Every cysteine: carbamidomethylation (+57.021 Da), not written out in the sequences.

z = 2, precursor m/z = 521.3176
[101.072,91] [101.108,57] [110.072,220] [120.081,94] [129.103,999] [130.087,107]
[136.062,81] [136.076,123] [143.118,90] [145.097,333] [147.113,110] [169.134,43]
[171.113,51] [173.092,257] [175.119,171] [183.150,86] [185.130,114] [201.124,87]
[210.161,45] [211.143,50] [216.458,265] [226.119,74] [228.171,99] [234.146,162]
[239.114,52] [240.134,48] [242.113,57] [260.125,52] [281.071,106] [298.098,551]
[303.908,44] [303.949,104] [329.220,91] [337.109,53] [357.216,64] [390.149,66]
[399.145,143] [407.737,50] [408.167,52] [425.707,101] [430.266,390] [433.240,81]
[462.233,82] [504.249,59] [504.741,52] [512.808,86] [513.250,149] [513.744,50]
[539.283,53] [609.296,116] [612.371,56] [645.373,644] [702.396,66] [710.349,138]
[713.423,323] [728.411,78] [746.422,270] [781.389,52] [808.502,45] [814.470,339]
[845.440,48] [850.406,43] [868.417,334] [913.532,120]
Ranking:
#1 KVTPSVPVSK (99%)
Modified residues: none | Chemical formula: C47H84N12O14 | Precursor mass error: -2.3 ppm | Intensity explained: 35% | Cleavages seen: 6 of 9 | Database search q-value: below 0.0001 | From protein: Lipopolysaccharide-responsive and beige-like anchor protein (Lrba, Q9ESE1) | Protein's organism: Mus musculus | Neutral mass: 1040.621 Da | Order taken from the database: P4-V6, P7-V8
Fragment ions:
* 101.11 = a1
* 129.10 = y1-H2O
* 130.09 = y1-NH3
* 147.11 = y1
* 210.16 = b2-H2O
* 211.14 = b2-NH3
* 228.17 = b2
* 234.15 = y2
* 329.22 = b3
* 357.22 = y7^2+
* 407.74 = y8^2+
* 430.27 = y4
* 512.81 = parent-NH3^2+
* 612.37 = b6
* 713.42 = y7
* 808.50 = b8
* 814.47 = y8
* 913.53 = y9

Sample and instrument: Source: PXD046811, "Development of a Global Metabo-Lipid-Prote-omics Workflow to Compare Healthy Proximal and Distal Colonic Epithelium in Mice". The sample comes from Mus musculus. For digestion, trypsin was used. The spectra come from Q Exactive HF-X, and fragmentation was by HCD.